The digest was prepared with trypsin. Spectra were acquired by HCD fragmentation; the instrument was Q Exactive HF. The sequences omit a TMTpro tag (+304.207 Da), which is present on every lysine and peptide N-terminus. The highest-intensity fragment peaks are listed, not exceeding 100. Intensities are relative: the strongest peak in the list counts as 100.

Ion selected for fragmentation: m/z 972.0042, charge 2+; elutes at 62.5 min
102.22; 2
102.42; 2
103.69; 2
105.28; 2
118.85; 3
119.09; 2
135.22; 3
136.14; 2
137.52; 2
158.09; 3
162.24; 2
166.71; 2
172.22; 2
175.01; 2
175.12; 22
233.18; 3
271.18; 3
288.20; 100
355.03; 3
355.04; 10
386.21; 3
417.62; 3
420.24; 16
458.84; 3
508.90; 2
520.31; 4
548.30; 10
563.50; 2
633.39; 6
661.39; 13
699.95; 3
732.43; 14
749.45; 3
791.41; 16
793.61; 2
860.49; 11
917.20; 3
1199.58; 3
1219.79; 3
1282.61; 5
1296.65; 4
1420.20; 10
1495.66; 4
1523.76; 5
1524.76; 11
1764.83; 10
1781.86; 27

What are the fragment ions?
175.12 (y_1); 288.20 (y_2); 791.41 (y_7); 1282.61 (y_11); 1523.76 (y_13); 420.24 (b_1); 548.30 (b_2); 661.39 (b_3); 732.43 (b_4); 860.49 (b_5); 1296.65 (b_9); 158.09 (y_1-NH3); 271.18 (y_2-NH3); 386.21 (y_3-NH3); 520.31 (a_2); 633.39 (a_3)

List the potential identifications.
DQLAQYESGLMDLR
Conf.: near certain

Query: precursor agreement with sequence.
Referenced to the computed m/z of 971.9968, the error is +7.6 ppm.

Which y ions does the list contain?
y1, y2, y7, y11 and y13.

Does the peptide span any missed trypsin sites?
Missed cleavages: none.